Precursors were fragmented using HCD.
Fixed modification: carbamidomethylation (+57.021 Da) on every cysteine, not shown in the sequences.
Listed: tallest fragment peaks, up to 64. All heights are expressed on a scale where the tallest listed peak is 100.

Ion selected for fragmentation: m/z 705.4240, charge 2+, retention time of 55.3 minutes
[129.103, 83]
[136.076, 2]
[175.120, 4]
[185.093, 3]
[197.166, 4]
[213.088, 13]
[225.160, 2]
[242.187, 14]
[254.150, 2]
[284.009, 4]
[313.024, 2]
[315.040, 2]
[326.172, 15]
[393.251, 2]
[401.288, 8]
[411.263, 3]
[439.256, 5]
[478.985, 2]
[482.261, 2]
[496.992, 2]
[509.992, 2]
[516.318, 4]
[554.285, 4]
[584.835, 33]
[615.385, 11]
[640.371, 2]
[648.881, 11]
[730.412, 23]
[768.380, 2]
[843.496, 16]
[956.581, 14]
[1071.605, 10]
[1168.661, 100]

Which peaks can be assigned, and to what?
* 175.120 = y1 +R
* 401.288 = y3 +LI
* 516.318 = y4 +D
* 615.385 = y5 +V
* 730.412 = y6 +D
* 843.496 = y7 +I
* 956.581 = y8 +L
* 1071.605 = y9 +D
* 1168.661 = y10 +P
* 584.835 = y10^2+
* 648.881 = y11^2+ +K
* 242.187 = b2 +IK
* 640.371 = y11-NH3^2+
* 225.160 = b2-NH3
* 439.256 = b8-NH3^2+
* 185.093 = PD-CO internal
* 213.088 = PD internal
* 326.172 = PDL internal
* 554.285 = PDLID internal

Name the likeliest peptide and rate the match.
1. IKPDLIDVDLIR (prob. 99%)